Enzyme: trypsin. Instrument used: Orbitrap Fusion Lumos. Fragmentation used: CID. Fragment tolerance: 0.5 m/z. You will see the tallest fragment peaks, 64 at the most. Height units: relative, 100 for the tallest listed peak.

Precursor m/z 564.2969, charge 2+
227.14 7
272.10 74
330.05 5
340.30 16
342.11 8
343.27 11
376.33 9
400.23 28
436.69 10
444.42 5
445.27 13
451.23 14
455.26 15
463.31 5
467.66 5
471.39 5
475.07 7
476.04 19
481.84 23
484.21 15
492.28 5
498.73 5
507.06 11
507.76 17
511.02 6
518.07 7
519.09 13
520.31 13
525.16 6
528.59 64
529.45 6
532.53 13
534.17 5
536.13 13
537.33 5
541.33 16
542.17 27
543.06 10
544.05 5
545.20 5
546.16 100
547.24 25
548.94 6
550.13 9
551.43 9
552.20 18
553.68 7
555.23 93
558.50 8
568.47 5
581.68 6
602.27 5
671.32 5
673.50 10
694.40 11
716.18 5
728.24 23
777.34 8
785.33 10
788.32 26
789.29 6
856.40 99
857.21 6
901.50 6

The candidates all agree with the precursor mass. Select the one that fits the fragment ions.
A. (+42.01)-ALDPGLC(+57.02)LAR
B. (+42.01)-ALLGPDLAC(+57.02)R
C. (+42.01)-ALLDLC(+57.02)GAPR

Pick C, (+42.01)-ALLDLC(+57.02)GAPR.

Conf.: firm
Fragment annotation:
b2: 227.14
y2: 272.10
b3: 340.30
y3: 343.27
y4: 400.23
y8++: 451.23
b4: 455.26
y9++: 507.76
precursor-H2O++: 555.23
b6: 728.24
b7: 785.33
y7: 788.32
y7 iso1: 789.29
b8: 856.40
b8 iso1: 857.21
y8: 901.50